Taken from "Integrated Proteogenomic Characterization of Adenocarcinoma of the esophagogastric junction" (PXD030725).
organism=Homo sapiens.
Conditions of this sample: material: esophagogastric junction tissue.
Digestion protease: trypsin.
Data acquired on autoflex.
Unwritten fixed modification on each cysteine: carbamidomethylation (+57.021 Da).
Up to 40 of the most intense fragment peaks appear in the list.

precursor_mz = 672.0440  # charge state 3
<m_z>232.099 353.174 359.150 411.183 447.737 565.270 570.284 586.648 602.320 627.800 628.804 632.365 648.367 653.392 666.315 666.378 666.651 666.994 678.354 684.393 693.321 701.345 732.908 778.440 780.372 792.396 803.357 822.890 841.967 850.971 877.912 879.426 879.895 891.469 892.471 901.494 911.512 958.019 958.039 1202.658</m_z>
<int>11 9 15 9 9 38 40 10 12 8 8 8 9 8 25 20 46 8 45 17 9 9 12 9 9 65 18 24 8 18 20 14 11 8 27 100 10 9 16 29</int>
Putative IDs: {"VITEQLKPLTVNLDFQR": "high, 99%"}
Modified residues: none; Calculated monoisotopic mass: 2013.1259 Da; Precursor error: -7.8 ppm; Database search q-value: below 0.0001; From protein: Acid ceramidase (ASAH1, Q13510); Protein positions: 177-193; Observed mass: 2013.110 Da; Order not fixed by the main ion series: E4-L6, P8-T10, D14-R17
Marked peaks:
565.27 → y4
666.38 → precursor-NH3+++
678.35 → y5
684.39 → b6
792.40 → y6
841.97 → y14-H2O++
850.97 → y14++
891.47 → y7
901.49 → y15++
911.51 → b16-H2O++
958.04 → y16++
1202.66 → y10